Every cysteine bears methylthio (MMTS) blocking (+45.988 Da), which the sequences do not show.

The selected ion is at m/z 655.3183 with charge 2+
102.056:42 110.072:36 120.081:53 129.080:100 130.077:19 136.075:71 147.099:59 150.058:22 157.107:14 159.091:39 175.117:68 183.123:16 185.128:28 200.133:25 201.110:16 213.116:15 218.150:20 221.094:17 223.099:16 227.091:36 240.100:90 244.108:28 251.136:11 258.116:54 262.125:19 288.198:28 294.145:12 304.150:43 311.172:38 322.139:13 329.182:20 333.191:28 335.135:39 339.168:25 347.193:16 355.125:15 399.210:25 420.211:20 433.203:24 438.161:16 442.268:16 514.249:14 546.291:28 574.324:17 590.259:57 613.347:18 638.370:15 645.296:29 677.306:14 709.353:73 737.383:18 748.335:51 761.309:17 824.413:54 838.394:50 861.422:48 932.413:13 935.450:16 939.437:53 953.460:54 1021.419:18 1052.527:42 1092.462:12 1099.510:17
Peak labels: 102.06 a1 | 136.08 imm Y | 218.15 y2 | 240.10 b2-H2O | 329.18 a3 | 339.17 b3-H2O | 347.19 y3 | 442.27 y4-H2O | 574.32 y5 | 737.38 y6 | 824.41 y7 | 935.45 y8-H2O | 953.46 y8 | 1052.53 y9
Top candidate: EQVESYNLEAK
Probability correct: 0.99
Molecular formula: C56H88N14O22
Monoisotopic mass: 1308.6198 Da
Mass error: +1.7 ppm
Protein's organism: Gallus gallus
Precursor neutral mass: 1308.622 Da
Residues the ladder does not order: E1-Q2, N7-L8, A10-K11
Another precursor seems to contribute: EDQTEYLEER [z=2] - 175.12 y1 | 433.20 y3 | 546.29 y4 | 709.35 y5 | 838.39 y6 | 939.44 y7

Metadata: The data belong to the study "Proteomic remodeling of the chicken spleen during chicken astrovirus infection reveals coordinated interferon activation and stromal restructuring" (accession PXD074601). The sample was obtained from Gallus gallus. Sample conditions: strain: specific-pathogen-free White Leghorn; material: spleen; time: 4 days post-infection. Digestion of the proteins employed trypsin. What were the spectra measured on? Q Exactive.